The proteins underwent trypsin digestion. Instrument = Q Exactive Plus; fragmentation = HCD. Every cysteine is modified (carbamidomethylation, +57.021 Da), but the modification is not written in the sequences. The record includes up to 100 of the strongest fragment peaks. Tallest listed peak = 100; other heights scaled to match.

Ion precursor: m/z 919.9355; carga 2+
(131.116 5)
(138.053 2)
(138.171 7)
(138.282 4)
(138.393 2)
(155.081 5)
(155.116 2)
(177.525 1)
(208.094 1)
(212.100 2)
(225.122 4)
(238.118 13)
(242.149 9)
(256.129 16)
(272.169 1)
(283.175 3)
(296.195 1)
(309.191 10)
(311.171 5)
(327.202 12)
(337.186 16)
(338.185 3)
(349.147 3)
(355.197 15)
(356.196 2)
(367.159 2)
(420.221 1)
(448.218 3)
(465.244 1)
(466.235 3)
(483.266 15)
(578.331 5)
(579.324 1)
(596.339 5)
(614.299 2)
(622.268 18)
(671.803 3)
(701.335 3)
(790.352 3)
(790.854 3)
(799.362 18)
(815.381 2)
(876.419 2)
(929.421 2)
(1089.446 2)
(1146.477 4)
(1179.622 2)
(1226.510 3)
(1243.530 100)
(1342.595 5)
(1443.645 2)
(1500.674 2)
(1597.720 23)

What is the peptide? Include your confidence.
IQPGTVPGCNNSMPGGPR (firm, 99%)

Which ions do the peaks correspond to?
1243.530 = y12+; 1597.720 = y16+; 622.268 = y12++; 799.362 = y16++; 256.129 = int. PGT; 483.266 = y5+; 355.197 = int. PGTV; 238.118 = int. PGT-H2O; 242.149 = b2+; 1342.595 = y13+; 155.081 = int. PG; 578.331 = b6-H2O+; 596.339 = b6+; 1146.477 = y11+; 225.122 = b2-NH3+; 790.854 = y16-NH3++; 671.803 = y13++; 466.235 = y5-NH3+; 701.335 = y7+; 790.352 = y16-H2O++; 1226.510 = y12-NH3+; 929.421 = y9+; 1089.446 = y10+; 1500.674 = y15+; 614.299 = y6+; 815.381 = y8+; 1443.645 = y14+; 212.100 = int. PGG; 272.169 = y2+

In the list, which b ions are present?
b2 and b6.